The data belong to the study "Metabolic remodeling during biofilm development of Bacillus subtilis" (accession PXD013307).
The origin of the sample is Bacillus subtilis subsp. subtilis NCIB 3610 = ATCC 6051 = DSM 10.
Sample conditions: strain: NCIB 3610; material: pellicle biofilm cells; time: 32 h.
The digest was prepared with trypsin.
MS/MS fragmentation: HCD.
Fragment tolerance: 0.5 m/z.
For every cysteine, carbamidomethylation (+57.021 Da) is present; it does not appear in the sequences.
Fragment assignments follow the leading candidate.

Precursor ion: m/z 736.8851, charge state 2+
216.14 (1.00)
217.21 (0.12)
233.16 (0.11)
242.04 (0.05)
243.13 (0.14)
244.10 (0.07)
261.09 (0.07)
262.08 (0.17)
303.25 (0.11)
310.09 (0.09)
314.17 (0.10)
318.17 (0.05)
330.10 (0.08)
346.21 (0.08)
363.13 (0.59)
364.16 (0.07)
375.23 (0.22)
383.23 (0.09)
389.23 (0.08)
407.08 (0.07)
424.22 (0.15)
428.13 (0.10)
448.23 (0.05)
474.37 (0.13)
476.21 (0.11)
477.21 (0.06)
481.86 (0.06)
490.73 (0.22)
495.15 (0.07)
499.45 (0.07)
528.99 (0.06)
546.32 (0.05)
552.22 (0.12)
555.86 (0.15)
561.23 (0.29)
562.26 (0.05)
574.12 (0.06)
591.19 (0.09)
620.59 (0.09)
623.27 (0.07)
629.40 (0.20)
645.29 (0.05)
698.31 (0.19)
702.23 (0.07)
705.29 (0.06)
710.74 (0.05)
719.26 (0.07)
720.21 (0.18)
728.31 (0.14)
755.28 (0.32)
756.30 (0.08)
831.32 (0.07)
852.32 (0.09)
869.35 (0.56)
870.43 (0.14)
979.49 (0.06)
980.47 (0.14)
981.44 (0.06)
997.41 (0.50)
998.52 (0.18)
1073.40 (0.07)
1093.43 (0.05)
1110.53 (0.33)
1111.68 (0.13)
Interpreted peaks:
mz,ion
262.08,y2 +SR
375.23,y3 +L
474.37,y4 +V
561.23,y5 +S
698.31,y6 +H
755.28,y7 +G
869.35,y8 +N
997.41,y9 +Q
1110.53,y10 +L
555.86,y10 2+
629.40,y11 2+ +F
216.14,b2 +SQ
363.13,b3 +F
476.21,b4 +L
852.32,y8-NH3
979.49,y9-H2O
980.47,y9-NH3
1093.43,y10-NH3
346.21,b3-NH3
448.23,a4
364.16,b3 isotope
562.26,y5 isotope
756.30,y7 isotope
870.43,y8 isotope
998.52,y9 isotope
1111.68,y10 isotope
First choice: SQFLQNGHSVLSR
Assignment confidence: 99%
Modified residues: none; Chemical formula: C63H101N21O20; Error: +1.7 ppm; Cleavages seen: 10 of 12; Species: Bacillus subtilis; Measured neutral mass: 1471.756 Da; Order not shown by the fragments: S1-Q2, S12-R13